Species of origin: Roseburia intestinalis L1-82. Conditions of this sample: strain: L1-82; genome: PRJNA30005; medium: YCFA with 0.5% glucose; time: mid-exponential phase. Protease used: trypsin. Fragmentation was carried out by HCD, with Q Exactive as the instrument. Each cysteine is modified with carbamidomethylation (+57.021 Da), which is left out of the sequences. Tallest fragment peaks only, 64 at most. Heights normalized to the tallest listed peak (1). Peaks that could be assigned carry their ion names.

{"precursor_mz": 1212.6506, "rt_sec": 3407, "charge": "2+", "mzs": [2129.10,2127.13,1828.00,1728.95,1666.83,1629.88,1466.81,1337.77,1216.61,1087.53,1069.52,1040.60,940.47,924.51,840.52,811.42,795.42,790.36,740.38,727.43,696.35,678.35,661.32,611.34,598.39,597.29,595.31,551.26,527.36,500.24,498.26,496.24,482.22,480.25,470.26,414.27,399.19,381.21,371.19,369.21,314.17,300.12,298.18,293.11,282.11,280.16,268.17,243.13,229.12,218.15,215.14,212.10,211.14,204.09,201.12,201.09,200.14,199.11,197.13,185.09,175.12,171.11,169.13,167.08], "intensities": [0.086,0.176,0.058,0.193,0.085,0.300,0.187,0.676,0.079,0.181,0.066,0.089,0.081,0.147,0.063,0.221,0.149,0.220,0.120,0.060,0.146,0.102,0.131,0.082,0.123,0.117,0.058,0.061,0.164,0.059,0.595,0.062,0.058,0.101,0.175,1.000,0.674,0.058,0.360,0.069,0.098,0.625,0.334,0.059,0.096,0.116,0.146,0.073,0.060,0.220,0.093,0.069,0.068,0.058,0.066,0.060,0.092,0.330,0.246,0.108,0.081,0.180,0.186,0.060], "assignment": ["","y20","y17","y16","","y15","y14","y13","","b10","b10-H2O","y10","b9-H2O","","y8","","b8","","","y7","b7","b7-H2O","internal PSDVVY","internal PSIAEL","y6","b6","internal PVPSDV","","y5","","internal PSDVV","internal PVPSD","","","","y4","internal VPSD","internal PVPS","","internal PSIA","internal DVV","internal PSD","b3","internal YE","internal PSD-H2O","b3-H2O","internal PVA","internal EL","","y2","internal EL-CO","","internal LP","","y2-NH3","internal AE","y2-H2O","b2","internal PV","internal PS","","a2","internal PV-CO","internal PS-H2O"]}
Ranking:
1. TPVPSDVVYEPSIAELEALPVAK | near certain, 99%
Modifications: none
Elemental formula: C111H178N24O36
Calculated monoisotopic mass: 2423.2836 Da
Error: +1.3 ppm
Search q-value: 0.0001